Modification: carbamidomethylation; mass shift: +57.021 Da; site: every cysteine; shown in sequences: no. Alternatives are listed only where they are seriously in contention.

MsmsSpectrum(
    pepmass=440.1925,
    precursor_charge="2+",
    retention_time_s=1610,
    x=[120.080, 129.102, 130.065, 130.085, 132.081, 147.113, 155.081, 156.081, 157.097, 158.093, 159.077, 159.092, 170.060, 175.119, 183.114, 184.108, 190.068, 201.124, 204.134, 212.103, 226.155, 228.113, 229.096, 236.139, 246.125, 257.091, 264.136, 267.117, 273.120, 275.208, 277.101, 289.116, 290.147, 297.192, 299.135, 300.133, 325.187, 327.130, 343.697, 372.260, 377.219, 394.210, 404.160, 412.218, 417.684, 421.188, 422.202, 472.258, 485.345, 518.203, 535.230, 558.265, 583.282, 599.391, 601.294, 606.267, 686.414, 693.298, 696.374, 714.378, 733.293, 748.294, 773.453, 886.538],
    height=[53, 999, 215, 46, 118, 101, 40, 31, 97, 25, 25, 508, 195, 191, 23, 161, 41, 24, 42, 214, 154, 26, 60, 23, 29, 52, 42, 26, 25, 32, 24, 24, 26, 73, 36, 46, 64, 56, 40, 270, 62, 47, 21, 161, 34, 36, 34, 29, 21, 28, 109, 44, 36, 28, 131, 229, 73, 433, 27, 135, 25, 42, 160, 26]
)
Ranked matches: {"WSANMDR": "high"}
Mass error: -0.0 ppm | Intensity explained: 27% | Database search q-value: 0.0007 | Neutral mass: 878.370 Da
Annotation:
ion	m/z
y1	175.119
y2	290.147
y3	421.188
y4	535.230
y5	606.267
y6	693.298
y1-NH3	158.093
y2-NH3	273.120
y3-NH3	404.160
y4-NH3	518.203
a2	246.125
Imm-W	159.092

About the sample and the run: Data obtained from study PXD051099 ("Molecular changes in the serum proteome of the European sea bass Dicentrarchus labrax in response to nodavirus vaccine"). Taxonomy: Dicentrarchus labrax. Conditions of this sample: material: blood serum. Digestion of the proteins employed trypsin. Instrument used: Orbitrap Exploris 480.